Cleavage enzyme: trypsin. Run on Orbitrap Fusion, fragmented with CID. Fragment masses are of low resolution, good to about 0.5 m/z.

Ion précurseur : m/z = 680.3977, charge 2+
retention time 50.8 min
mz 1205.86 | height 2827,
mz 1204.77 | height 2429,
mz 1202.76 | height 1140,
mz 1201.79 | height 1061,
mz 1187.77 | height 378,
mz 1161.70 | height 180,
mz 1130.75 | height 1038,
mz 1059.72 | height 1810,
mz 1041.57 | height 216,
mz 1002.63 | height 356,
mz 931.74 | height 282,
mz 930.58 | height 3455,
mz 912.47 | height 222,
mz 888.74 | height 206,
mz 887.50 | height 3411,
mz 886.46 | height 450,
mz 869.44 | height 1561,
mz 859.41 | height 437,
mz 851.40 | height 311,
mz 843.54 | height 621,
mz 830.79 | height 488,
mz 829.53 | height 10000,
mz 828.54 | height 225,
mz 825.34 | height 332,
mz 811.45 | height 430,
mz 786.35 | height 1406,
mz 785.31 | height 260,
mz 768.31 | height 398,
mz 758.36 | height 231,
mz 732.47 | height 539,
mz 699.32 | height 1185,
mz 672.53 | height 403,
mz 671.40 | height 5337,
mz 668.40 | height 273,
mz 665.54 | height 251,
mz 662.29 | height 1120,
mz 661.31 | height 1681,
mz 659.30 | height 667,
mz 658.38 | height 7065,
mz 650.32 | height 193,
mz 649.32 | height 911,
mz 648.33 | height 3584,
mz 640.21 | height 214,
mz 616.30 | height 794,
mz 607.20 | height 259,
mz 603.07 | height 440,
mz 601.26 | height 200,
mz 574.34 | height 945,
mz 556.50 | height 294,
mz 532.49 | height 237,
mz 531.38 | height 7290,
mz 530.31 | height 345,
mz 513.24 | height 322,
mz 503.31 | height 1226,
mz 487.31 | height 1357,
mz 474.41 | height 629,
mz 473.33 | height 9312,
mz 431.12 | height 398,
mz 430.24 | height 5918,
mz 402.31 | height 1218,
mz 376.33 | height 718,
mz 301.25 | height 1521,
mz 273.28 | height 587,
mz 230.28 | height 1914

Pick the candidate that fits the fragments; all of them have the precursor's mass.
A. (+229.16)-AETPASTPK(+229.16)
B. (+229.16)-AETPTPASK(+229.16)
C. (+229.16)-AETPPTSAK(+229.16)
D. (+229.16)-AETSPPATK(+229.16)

The answer is A. Count of matched b and y ions: 15 for A, 9 for B, 9 for C and 8 for D.

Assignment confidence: 0.99
Assigned peaks:
- 376.33: y1
- 473.33: y2
- 574.34: y3
- 661.31: y4
- 732.47: y5
- 829.53: y6
- 930.58: y7
- 1059.72: y8
- 530.31: y8(2+)
- 301.25: b1
- 430.24: b2
- 531.38: b3
- 699.32: b5
- 786.35: b6
- 887.50: b7
- 811.45: y6-H2O
- 912.47: y7-H2O
- 1041.57: y8-H2O
- 513.24: b3-H2O
- 869.44: b7-H2O
- 273.28: a1
- 402.31: a2
- 503.31: a3
- 671.40: precursor-H2O(2+)
- 431.12: b2 13C
- 474.41: y2 13C
- 532.49: b3 13C
- 931.74: y7 13C